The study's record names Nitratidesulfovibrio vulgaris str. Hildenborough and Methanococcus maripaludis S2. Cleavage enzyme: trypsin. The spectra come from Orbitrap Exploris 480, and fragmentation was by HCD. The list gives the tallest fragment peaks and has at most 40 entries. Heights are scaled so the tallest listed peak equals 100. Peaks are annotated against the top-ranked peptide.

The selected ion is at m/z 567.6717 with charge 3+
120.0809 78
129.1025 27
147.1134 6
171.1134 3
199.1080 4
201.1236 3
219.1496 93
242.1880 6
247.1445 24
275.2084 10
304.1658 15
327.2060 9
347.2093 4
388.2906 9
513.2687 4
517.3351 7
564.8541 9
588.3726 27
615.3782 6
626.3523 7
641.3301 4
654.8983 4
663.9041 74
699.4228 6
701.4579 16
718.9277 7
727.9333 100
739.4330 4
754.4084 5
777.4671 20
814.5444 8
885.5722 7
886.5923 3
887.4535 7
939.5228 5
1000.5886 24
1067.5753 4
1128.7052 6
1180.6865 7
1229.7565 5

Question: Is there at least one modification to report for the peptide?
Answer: No, there is none to report.

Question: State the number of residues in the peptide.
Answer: It has 16 residues.

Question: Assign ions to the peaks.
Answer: {"147.11": "y1 +K", "275.21": "y2 +K", "388.29": "y3 +L", "517.34": "y4 +E", "588.37": "y5 +A", "701.46": "y6 +I", "814.54": "y7 +L", "885.57": "y8 +A", "1128.71": "y10 +KD", "564.85": "y10^2", "1229.76": "y11 +T", "615.38": "y11^2", "663.90": "y12^2 +P", "699.42": "y13^2 +A", "727.93": "y14^2 +G", "777.47": "y15^2 +V", "247.14": "b2 +FV", "304.17": "b3 +G", "129.10": "y1-H2O", "654.90": "y12-H2O^2", "718.93": "y14-H2O^2", "219.15": "a2", "171.11": "int. PT-CO", "199.11": "int. PT", "242.19": "int. LK", "327.21": "int. PTK", "513.27": "int. PTKDA", "626.35": "int. PTKDAL", "120.08": "immonium F"}

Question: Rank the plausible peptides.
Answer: FVGAPTKDALIAELKK
Match probability: 0.99